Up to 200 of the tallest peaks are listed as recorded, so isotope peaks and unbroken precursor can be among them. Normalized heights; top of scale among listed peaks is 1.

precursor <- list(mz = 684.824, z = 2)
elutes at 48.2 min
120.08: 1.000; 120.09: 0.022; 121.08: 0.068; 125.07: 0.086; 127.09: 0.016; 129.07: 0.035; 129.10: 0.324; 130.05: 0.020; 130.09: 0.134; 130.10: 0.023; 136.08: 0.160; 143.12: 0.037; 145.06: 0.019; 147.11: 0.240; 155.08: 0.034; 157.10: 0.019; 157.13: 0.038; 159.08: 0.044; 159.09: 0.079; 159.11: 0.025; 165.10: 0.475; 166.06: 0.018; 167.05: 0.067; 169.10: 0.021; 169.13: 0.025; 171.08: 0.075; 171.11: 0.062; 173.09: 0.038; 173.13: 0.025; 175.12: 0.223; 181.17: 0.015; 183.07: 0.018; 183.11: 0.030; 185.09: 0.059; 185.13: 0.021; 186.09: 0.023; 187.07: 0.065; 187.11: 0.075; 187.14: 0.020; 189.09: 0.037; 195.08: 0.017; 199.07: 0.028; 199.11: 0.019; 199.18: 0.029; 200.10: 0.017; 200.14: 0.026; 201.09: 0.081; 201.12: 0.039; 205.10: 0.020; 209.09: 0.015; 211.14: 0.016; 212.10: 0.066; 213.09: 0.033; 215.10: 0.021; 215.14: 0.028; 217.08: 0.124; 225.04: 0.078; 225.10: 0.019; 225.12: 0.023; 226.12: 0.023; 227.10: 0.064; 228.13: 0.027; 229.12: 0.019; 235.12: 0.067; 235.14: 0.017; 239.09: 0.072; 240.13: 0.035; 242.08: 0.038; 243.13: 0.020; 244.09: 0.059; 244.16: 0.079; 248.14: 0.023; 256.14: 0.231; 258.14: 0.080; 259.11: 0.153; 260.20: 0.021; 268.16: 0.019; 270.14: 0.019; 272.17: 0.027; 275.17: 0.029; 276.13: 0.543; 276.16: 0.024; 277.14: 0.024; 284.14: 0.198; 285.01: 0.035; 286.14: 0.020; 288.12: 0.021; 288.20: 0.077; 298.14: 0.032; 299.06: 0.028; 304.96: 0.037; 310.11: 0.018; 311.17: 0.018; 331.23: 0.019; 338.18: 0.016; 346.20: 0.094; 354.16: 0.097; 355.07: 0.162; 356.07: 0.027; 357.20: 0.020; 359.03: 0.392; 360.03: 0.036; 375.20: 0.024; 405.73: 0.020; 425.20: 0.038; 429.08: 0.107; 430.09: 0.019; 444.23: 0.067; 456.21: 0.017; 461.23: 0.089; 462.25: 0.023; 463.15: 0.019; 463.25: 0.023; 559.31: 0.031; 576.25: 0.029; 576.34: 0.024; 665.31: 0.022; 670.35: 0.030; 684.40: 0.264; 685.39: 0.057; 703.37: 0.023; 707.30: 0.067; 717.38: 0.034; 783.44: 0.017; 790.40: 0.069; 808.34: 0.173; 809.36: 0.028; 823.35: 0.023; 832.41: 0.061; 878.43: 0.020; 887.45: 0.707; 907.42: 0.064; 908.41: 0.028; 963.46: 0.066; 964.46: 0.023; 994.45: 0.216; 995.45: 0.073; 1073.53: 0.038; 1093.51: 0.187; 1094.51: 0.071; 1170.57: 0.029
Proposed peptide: FQVSVTMDDAQK (confident)
PTMs: none
Intensity explained: 37%
Protein: Serine/threonine-protein kinase WNK1 (Wnk1, P83741)
Location: 1855-1866
Organism: Mus musculus
Measured neutral mass: 1367.633 Da
Ions assigned: y1 147.11, y2 275.17, y3 346.20, y4 461.23, y5 576.25, y6 707.30, y7 808.34, y8 907.42, y9 994.45, y10 1093.51, b2 276.13, b3 375.20, b8 908.41, y1-H2O 129.10, y1-NH3 130.09, y2-NH3 258.14, b2-NH3 259.11, b4-H2O 444.23, a2 248.14, int TMDD 463.15, immonium F 120.08, immonium F isotope 121.08, y1-H2O isotope 130.10, b2 isotope 277.14, y9 isotope 995.45, y10 isotope 1094.51

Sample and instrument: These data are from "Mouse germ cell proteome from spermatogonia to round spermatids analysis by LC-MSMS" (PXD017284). Biological source: Mus musculus. Sample details: material: male germ cells; fraction: fraction 1. The proteins underwent trypsin digestion. Acquired on Q Exactive HF with HCD.